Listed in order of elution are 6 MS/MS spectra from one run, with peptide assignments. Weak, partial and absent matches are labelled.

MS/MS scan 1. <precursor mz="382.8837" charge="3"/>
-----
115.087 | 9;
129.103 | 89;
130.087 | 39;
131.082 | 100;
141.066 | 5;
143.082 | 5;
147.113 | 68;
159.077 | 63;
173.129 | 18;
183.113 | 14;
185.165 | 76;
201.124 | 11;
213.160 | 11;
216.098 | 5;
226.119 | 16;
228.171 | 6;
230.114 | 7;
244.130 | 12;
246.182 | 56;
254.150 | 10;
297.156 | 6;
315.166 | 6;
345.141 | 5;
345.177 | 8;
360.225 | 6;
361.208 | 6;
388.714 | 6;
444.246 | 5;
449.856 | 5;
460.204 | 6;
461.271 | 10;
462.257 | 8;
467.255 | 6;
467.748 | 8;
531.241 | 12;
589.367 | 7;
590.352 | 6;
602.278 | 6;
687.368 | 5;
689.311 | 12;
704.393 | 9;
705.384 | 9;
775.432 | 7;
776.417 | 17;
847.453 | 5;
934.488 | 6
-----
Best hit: VLSAADKTN[+0.9840]VK
How sure: very high
Competing matches: none close
Backbone bonds with an ion: 9 of 10
Measured neutral mass: 1145.629 Da
Peak annotations: int. SA-CO at 131.082 | y1-H2O at 129.103 | a2 at 185.165 | y1 at 147.113 | int. SA at 159.077 | y2 at 246.182 | y1-NH3 at 130.087 | int. LS-CO at 173.129 | y7 at 776.417 | int. LS-H2O at 183.113 | int. DK at 244.130 | int. LS at 201.124 | b2 at 213.160 | int. AA-CO at 115.087 | y6 at 705.384 | y4 at 462.257 | int. DKT at 345.177 | y9++ at 467.748 | int. SAA at 230.114 | y5 at 590.352 | y9 at 934.488 | int. DKTN[+0.9840] at 460.204 | y7++ at 388.714 | y2-H2O at 228.171 | int. ADK at 315.166 | y3 at 361.208 | y8 at 847.453 | int. AA at 143.082 | int. SAAD at 345.141 | y4-H2O at 444.246 | int. SA-H2O at 141.066 | y6-H2O at 687.368

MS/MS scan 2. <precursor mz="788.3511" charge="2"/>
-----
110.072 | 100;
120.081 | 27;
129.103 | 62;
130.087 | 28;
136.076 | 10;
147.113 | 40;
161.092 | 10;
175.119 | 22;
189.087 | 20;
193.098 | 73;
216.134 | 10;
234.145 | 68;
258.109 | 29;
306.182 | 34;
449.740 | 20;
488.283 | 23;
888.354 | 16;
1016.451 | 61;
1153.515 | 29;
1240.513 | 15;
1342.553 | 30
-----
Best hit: TSSFHSSLTEQDSK with a sodium ion in place of a proton (+21.982 Da) (unlocalised)
How sure: low
Competing matches: none close
Measured neutral mass: 1574.688 Da
Peak annotations: imm H at 110.072 | y2 at 234.145 | y1-H2O at 129.103 | y9 at 1016.451 | y1 at 147.113 | b12 at 1342.553 | b3-H2O at 258.109 | y10 at 1153.515 | y1-NH3 at 130.087 | imm F at 120.081 | b2 at 189.087 | y2-H2O at 216.134 | a2 at 161.092

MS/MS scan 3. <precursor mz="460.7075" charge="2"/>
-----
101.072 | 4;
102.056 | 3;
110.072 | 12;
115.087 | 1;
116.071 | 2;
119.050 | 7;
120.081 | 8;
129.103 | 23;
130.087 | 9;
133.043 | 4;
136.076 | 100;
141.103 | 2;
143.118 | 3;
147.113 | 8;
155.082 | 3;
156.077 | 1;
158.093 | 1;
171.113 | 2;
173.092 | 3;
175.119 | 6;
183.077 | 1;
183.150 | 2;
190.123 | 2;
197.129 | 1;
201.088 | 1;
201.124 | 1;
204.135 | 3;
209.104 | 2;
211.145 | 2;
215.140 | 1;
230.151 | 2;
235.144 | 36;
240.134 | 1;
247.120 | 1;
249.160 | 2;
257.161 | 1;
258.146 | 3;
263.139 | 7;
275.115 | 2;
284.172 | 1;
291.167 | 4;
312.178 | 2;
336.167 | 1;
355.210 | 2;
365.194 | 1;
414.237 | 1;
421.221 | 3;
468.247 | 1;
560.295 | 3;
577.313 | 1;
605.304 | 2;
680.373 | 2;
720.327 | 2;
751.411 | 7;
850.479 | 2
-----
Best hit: EAC[+57.0215]TFHR
How sure: low
Competing matches: none close
Measured neutral mass: 919.400 Da
Peak annotations: imm H at 110.072 | imm F at 120.081 | y1 at 175.119 | imm C(cam) at 133.043 | a1 at 102.056 | y4 at 560.295 | a2 at 173.092 | y2 at 312.178 | y5 at 720.327 | b2 at 201.088 | y1-NH3 at 158.093 | b2-H2O at 183.077

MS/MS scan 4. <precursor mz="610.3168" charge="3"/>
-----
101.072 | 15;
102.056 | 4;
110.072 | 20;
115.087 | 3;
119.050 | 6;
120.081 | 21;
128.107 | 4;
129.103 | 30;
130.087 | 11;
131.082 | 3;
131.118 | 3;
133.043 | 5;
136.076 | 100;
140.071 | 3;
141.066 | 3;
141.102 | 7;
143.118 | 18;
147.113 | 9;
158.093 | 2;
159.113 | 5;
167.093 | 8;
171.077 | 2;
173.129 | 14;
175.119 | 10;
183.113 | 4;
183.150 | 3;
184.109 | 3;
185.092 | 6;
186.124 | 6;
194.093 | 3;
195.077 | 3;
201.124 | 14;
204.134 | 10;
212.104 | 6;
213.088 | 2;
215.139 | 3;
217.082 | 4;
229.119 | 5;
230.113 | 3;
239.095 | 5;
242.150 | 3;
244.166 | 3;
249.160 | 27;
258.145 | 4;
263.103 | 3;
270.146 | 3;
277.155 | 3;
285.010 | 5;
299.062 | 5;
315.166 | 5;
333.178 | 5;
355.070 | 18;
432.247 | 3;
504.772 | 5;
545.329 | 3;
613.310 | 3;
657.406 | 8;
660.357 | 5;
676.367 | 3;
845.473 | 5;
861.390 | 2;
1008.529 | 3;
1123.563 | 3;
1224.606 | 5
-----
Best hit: YLQTVTDYGKDLVE[+57.0215]K
How sure: moderate
Competing matches: none close
Measured neutral mass: 1827.929 Da
Peak annotations: imm Y at 136.076 | y1-H2O at 129.103 | a2 at 249.160 | imm Q at 101.072 | y1-NH3 at 130.087 | y1 at 147.113 | y2++ at 167.093 | y7 at 845.473 | y2-H2O at 315.166 | y2 at 333.178 | y5 at 660.357 | y10 at 1224.606 | y8++ at 504.772 | b2 at 277.155 | y8 at 1008.529 | y4 at 545.329 | y9 at 1123.563 | y3 at 432.247

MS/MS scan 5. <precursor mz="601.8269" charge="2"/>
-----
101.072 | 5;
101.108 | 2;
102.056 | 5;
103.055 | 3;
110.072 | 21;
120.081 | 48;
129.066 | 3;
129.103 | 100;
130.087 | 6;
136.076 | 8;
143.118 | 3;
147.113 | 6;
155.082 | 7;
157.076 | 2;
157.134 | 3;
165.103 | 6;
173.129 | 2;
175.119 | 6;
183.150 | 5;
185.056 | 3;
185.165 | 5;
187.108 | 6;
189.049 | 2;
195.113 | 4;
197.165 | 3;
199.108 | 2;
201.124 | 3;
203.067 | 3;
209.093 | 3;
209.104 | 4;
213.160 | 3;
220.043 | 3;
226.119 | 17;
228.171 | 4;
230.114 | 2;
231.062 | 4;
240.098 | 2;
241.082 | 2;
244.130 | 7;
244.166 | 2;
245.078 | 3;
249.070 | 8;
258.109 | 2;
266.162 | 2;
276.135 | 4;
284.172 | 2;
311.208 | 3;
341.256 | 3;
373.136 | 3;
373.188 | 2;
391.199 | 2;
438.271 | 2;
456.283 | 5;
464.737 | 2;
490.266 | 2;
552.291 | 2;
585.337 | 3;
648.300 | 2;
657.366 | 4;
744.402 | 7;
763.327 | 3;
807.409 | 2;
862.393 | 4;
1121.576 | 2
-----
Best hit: unassigned
Measured neutral mass: 1201.639 Da

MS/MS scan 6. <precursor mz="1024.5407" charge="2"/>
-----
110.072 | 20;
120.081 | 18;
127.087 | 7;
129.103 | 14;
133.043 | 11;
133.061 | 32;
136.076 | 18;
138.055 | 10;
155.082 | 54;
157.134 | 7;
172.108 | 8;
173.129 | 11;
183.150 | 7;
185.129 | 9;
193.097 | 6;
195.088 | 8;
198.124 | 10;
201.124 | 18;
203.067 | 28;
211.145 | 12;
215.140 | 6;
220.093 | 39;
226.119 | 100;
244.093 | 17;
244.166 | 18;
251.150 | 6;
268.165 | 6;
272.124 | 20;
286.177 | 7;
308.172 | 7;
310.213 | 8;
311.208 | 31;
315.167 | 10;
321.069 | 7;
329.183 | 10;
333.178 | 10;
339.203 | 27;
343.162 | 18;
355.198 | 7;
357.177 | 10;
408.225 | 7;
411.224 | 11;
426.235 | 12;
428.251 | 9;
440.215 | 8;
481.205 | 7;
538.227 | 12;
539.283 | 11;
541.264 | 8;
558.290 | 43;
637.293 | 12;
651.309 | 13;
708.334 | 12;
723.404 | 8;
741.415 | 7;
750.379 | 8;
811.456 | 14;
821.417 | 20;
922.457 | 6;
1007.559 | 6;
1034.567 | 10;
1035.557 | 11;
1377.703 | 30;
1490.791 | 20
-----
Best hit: VGDALTLAVGHLDDLPGALSN
How sure: high
Competing matches: none close
Backbone bonds with an ion: 9 of 20
Measured neutral mass: 2047.067 Da
Peak annotations: int. PGA at 226.119 | y6 at 558.290 | y2 at 220.093 | y1 at 133.061 | b14 at 1377.703 | y2-NH3 at 203.067 | int. LPGA at 339.203 | b15 at 1490.791 | b3 at 272.124 | imm H at 110.072 | b4 at 343.162 | int. GDA at 244.093 | a2 at 129.103 | int. PGALS at 426.235 | b6-H2O at 539.283 | int. GALS at 329.183 | y3 at 333.178 | b11 at 1034.567 | y3-H2O at 315.167 | int. GDAL at 357.177 | b8-H2O at 723.404 | y6-NH3 at 541.264 | b8 at 741.415 | int. HLDD at 481.205 | int. GHL at 308.172 | int. ALT at 286.177 | int. LPG at 268.165

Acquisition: Organism: Equus caballus. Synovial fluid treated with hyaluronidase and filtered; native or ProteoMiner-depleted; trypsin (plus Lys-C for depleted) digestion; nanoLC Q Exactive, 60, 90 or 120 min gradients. Sample details: material: synovial fluid; extract: native (no depletion). Protease: trypsin. The measurements were made on Q Exactive.